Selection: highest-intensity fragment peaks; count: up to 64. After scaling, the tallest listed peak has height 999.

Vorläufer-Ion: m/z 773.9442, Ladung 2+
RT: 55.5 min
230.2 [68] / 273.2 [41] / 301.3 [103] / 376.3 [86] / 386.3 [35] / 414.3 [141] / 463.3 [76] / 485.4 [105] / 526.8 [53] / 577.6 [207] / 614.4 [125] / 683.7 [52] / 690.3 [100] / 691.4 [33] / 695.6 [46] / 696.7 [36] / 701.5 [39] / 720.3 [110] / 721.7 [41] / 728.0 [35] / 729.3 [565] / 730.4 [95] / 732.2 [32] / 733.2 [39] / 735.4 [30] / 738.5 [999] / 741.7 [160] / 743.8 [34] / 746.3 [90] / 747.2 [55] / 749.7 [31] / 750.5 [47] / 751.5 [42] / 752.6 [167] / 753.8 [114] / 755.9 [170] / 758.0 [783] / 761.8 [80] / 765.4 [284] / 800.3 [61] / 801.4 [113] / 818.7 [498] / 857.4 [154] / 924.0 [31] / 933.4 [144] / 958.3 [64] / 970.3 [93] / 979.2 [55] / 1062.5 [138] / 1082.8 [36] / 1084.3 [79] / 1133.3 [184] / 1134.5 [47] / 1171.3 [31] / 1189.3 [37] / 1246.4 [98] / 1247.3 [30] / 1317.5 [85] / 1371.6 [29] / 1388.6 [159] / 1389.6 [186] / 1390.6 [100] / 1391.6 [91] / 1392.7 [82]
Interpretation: (+229.16)-ALAEDQINSK(+229.16)
Confidence in the match: 99%
Modified residues: a TMT 6/10/11-plex tag on the N-terminus and a TMT 6/10/11-plex tag on K10
Calculated mass: 1545.8768 Da
Error: -1.9 ppm
Explained intensity: 33%
Bond coverage: 8 of 9
Protein match: D-ribitol-5-phosphate cytidylyltransferase (CRPPA, A4D126)
Species: Homo sapiens
Order not shown by the fragments: I7-N8
Fragment matches: 729.3: b5, 818.7: y5, 857.4: b6, 933.4: y6, 414.3: b2, 1062.5: y7, 614.4: b4, 801.4: y5-NH3, 485.4: b3, 301.3: b1, 690.3: y4, 730.4: b5 iso1, 376.3: y1, 463.3: y2, 800.3: y5-H2O, 273.2: a1, 386.3: a2, 691.4: y4 iso1

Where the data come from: Biological source: Homo sapiens. Recorded for this sample: run type: fraction series; material: hiPSC-derived pancreatic endocrine cells and adult pancreatic islets (mixed in TMT pool); extract: basic pH reversed-phase peptide fraction. Protein digestion was performed with trypsin. Run on Orbitrap Fusion, fragmented with CID. Fragment tolerance: 0.5 m/z.